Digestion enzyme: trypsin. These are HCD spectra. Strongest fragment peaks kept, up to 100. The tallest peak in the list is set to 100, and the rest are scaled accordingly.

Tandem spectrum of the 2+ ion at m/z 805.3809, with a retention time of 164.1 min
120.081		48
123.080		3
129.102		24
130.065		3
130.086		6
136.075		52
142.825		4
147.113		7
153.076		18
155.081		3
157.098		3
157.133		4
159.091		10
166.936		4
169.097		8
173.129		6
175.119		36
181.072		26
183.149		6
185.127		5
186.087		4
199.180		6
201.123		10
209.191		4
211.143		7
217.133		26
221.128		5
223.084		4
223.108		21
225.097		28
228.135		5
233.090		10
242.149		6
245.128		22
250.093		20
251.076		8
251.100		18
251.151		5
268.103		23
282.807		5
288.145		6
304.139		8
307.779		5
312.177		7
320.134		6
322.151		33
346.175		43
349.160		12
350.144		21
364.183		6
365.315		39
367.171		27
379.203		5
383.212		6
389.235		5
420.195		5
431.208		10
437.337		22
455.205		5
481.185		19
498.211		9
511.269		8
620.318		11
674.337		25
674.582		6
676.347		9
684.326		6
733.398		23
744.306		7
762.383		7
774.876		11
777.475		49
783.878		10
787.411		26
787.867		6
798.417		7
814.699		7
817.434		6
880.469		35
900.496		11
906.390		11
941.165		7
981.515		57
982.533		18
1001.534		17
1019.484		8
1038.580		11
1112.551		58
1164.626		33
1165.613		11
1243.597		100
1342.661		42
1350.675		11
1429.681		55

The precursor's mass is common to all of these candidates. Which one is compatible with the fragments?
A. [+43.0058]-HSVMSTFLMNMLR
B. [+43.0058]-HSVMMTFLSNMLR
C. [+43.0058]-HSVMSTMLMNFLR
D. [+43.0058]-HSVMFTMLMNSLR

Option B: [+43.0058]-HSVMMTFLSNMLR.

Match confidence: very high
Annotated peaks:
| m/z | ion |
|---|---|
| 120.081 | imm. F |
| 153.076 | a1+ |
| 175.119 | y1+ |
| 181.072 | b1+ |
| 250.093 | b2-H2O+ |
| 268.103 | b2+ |
| 349.160 | b3-H2O+ |
| 367.171 | b3+ |
| 498.211 | b4+ |
| 620.318 | y5+ |
| 733.398 | y6+ |
| 880.469 | y7+ |
| 981.515 | y8+ |
| 1112.551 | y9+ |
| 1243.597 | y10+ |
| 1342.661 | y11+ |
| 1429.681 | y12+ |